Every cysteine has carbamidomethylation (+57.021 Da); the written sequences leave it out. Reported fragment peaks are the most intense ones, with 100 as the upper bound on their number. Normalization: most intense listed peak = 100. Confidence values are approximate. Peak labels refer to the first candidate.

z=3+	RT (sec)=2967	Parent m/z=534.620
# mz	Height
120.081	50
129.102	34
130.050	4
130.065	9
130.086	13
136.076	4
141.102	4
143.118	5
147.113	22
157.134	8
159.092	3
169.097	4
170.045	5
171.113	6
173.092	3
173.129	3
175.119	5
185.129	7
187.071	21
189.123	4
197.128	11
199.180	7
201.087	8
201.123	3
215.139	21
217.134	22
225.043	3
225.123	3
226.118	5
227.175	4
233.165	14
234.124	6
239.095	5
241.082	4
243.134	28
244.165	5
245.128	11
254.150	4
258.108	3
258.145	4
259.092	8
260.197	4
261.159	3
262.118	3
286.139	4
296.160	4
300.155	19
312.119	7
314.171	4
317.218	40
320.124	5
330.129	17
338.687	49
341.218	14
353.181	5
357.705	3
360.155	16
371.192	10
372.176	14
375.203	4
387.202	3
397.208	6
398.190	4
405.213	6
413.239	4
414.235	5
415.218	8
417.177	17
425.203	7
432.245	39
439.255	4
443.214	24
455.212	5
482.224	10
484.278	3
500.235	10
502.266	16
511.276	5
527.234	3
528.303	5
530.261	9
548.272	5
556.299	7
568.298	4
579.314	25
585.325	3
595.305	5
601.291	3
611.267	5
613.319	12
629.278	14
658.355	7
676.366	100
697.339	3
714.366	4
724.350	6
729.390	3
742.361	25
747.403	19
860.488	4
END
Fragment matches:
mz,ion
147.113,y1 +K
260.197,y2 +L
317.218,y3 +G
432.245,y4 +N(+0.98)
579.314,y5 +F
676.366,y6 +P
338.687,y6^2
747.403,y7 +A
860.488,y8 +L
243.134,b2 +IE
372.176,b3 +E
443.214,b4 +A
556.299,b5 +L
613.319,b6 +G
742.361,b7 +E
129.102,y1-H2O
130.086,y1-NH3
414.235,y4-H2O
415.218,y4-NH3
225.123,b2-H2O
425.203,b4-H2O
595.305,b6-H2O
724.350,b7-H2O
215.139,a2
528.303,a5
585.325,a6
714.366,a7
141.102,int AP-CO
143.118,int LG-CO
157.134,int AL-CO
169.097,int AP
171.113,int LG
173.092,int EA-CO
185.129,int AL
187.071,int GE
201.087,int EA
217.134,int PF-CO
241.082,int EE-H2O
245.128,int PF
259.092,int EE
286.139,int N(+0.98)GL
296.160,int EAL-H2O
300.155,int LGE
312.119,int EEA-H2O
314.171,int EAL
320.124,int FN(+0.98)G
330.129,int EEA
360.155,int PFN(+0.98)
371.192,int EALG
413.239,int LGEL
417.177,int PFN(+0.98)G
530.261,int PFN(+0.98)GL
120.081,imm F
Ranked matches: {"IEEALGELAPFN(+0.98)GLK": "secure, 99%"}
Modifications: deamidation on N12
Elemental formula: C73H116N16O24
Calculated monoisotopic mass: 1600.8348 Da
Explained intensity: 75%
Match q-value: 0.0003
From protein: Enolase (eno, B6EKL8)
Protein's organism: Aliivibrio salmonicida
Measured neutral mass: 1600.838 Da
Order taken from the database: I1-E2

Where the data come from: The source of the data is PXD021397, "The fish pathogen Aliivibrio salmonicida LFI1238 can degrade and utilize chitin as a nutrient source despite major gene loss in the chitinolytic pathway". Biological source: Aliivibrio salmonicida LFI1238. Sample details: strain: LFI1238; medium: minimal medium with 1% beta-chitin as sole carbon source; time: mid-exponential phase. Peptides were produced with trypsin as the protease. Recorded with HCD fragmentation (instrument: Q Exactive).